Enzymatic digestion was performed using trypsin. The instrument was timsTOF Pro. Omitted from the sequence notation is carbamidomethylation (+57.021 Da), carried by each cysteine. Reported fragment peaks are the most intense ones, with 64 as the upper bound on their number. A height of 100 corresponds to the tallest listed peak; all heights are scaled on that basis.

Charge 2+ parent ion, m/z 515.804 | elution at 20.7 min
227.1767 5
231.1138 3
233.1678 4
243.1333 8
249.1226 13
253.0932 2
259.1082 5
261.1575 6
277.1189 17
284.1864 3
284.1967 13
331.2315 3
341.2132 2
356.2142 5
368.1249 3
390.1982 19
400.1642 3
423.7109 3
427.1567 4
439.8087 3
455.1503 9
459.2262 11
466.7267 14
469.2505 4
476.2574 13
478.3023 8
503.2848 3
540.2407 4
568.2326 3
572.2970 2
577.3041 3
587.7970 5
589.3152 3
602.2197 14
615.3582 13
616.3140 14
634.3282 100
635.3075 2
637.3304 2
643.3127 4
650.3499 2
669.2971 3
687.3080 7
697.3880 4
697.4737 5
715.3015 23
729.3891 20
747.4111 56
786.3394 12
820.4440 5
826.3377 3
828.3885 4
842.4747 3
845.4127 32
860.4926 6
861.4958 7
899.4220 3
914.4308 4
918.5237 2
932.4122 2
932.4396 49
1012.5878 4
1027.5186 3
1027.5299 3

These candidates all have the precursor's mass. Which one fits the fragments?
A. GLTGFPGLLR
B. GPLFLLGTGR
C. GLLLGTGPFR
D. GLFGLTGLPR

C: GLLLGTGPFR. Matched b and y ions per candidate: 2 for A, 1 for B, 6 for C and 1 for D.

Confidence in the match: firm, 99%
Ions assigned: 476.2574: y4 | 577.3041: y5 +T | 634.3282: y6 +G | 747.4111: y7 +L | 860.4926: y8 +L | 284.1967: b3 +GLL | 459.2262: y4-NH3 | 616.3140: y6-H2O | 729.3891: y7-H2O | 842.4747: y8-H2O | 861.4958: y8 13C
Apparently also in the isolation window: ILEFISDDHFLAK (3+), giving 331.2315: y3 | 356.2142: b3 | 478.3023: y4 | 503.2848: b4 | 615.3582: y5 | 845.4127: y7 | 932.4396: y8